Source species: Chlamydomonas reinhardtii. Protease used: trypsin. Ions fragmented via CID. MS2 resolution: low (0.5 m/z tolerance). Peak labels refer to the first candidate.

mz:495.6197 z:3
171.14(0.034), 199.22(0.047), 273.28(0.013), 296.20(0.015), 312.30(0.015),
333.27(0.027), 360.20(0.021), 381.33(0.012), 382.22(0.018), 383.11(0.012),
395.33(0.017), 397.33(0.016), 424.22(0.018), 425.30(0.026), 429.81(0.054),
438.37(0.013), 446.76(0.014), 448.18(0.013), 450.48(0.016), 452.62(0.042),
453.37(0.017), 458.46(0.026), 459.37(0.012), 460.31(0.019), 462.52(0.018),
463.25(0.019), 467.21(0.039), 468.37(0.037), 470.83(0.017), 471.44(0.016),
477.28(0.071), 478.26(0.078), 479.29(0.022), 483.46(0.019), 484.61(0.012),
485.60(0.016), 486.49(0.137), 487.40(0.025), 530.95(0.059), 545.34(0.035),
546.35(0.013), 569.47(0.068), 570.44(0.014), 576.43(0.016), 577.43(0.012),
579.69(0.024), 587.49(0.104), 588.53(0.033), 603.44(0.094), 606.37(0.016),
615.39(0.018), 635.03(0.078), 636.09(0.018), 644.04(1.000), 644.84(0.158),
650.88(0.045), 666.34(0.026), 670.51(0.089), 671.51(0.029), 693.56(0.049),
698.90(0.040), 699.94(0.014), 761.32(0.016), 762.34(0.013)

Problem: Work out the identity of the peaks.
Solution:
- y5, 545.34
- y9++, 530.95
- y10++, 587.49
- y11++, 644.04
- y12++, 693.56
- b2, 199.22
- b4, 425.30
- y3-NH3, 360.20
- a2, 171.14
- y5 13C, 546.35

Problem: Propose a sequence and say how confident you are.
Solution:
#1 VVLLC[Carbamidomethyl]NLKPAAMR, 99%